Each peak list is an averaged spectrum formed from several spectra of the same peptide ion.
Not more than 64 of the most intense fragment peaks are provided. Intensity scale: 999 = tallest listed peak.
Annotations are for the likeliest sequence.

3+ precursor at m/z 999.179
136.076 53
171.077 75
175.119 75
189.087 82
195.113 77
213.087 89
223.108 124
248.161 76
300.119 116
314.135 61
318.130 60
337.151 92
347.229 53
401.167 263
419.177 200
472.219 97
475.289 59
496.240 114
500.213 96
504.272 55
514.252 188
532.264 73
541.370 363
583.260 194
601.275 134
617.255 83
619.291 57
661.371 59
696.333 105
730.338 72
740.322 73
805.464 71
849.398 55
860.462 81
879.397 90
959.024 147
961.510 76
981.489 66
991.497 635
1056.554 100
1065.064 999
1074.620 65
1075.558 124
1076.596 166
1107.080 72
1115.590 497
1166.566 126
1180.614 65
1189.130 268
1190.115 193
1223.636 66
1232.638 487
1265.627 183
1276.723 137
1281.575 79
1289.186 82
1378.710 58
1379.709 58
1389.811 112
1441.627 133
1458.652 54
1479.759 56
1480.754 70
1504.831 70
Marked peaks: 175.119 = y1, 805.464 = y7, 1076.596 = y10, 1276.723 = y12, 1389.811 = y13, 1504.831 = y14, 959.024 = y18²⁺, 1065.064 = y20²⁺, 1115.590 = y21²⁺, 1189.130 = y22²⁺, 1232.638 = y23²⁺, 1289.186 = y24²⁺, 189.087 = b2, 318.130 = b3, 419.177 = b4, 532.264 = b5, 619.291 = b6, 1056.554 = y20-NH3²⁺, 1107.080 = y21-NH3²⁺, 1180.614 = y22-NH3²⁺, 171.077 = b2-H2O, 300.119 = b3-H2O, 401.167 = b4-H2O, 514.252 = b5-H2O, 849.398 = b8-H2O, 504.272 = a5, 213.087 = int PD, 314.135 = int TPD
Top candidate: STETLSFTPDNINADISLGTLSGKTKER (almost certain, 99%)
Chemical formula: C127H211N35O48
Share of listed intensity explained: 53%
Backbone bonds with an ion: 14 of 27
Organism: Escherichia coli
Order not shown by the fragments: S1-T2, P9-D10, N11-A14, S17-L18, G19-L21, S22-E27

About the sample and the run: This one is from Escherichia coli. The peptide ions were fragmented by HCD.